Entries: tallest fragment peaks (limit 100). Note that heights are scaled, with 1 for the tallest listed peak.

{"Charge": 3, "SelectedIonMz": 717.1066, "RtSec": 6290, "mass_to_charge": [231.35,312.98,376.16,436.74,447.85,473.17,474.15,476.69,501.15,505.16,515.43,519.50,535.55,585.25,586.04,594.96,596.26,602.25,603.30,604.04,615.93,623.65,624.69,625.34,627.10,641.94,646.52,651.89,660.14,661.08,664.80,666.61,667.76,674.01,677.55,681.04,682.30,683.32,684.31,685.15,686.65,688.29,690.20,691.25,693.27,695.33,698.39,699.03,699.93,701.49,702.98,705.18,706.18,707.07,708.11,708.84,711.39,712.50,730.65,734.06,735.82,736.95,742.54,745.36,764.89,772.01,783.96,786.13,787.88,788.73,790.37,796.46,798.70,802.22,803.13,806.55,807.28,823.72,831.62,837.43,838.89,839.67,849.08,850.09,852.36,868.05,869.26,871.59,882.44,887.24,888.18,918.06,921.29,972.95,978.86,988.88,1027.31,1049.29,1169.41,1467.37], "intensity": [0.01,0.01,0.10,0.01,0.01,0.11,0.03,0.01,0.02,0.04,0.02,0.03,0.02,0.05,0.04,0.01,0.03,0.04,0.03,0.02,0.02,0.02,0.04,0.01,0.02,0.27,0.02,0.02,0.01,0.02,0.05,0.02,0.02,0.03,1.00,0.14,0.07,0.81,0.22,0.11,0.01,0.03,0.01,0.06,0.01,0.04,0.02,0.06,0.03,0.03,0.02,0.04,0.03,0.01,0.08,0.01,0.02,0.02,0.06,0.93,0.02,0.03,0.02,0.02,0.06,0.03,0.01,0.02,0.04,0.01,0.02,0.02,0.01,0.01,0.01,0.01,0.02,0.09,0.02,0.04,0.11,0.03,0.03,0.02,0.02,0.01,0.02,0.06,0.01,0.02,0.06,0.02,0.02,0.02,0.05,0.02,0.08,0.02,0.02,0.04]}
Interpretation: [+229.1629]-SFLTTYQVLALPIPK[+229.1629]
Reliability: 0.99
Mods: a TMT 6/10/11-plex tag on the N-terminus and a TMT 6/10/11-plex tag on K15
Chemical formula: C98[13C]8H171N19[15N]2O25
Monoisotopic mass: 2148.2964 Da
Matched intensity: 58%
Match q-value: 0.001
Measured neutral mass: 2148.298 Da
Fragment ions: 376.16 -> y1+, 473.17 -> y2+, 474.15 -> y2+ isotope, 585.25 -> b8++, 641.94 -> b9++, 677.55 -> b10++, 683.32 -> y4+, 684.31 -> y4+ isotope, 734.06 -> b11++, 838.89 -> b13++

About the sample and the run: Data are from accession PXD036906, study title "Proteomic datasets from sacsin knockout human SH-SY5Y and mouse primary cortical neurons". Taxonomy: Mus musculus. Digested with trypsin. Fragmentation technique: CID. Expect fragment mass errors of up to 0.5 m/z.